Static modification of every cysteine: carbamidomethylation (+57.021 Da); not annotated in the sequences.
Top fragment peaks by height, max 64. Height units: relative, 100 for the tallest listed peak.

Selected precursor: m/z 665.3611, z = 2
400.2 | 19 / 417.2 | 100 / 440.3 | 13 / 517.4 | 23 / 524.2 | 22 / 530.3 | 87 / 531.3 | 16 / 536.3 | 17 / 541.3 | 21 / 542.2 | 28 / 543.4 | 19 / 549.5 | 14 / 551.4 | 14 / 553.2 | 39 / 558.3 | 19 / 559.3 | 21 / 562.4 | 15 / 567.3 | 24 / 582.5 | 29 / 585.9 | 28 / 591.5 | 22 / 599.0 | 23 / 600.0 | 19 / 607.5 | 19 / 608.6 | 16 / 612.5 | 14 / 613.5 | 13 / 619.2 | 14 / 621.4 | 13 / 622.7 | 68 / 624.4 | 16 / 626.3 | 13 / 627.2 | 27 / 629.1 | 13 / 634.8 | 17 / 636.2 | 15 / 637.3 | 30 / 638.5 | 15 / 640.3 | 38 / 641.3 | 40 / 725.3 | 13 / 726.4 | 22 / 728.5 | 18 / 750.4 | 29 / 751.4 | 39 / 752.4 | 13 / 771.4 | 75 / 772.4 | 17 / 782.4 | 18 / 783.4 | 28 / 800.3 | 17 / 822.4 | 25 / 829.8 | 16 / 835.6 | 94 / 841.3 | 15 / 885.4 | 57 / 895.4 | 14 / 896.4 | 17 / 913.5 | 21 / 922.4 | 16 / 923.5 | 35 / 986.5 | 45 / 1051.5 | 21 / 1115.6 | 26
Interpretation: LTETNIQINQR
Posterior probability: 0.99
Chemical formula: C55H96N18O20
Monoisotopic mass: 1328.7048 Da
Intensity explained: 35%
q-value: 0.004
Species: Mesomycoplasma hyopneumoniae
Precursor neutral mass: 1328.708 Da
Order not fixed by the main ion series: L1-T2, I6-Q7, N9-R11
Fragment assignments:
y3	417.2
y4	530.3
y6	771.4
y7	885.4
y8	986.5
y9	1115.6
y9²⁺	558.3
b5	559.3
b7	800.3
b8	913.5
y3-NH3	400.2
b5-H2O	541.3
b5-NH3	542.2
b7-H2O	782.4
b8-NH3	896.4
y4 isotope	531.3
y6 isotope	772.4

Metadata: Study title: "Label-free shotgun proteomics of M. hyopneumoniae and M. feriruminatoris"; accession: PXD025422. The study's record names Mesomycoplasma hyopneumoniae 232 and Mycoplasma feriruminatoris. Experimental condition: strain: 232; material: cells; medium: Hayflick medium without glucose with 0.5% sodium pyruvate; time: 48 h growth. Peptides were generated by digestion with trypsin. The fragmentation method was CID, and the measurements were made on LTQ Orbitrap Velos. Fragment tolerance: 0.5 m/z.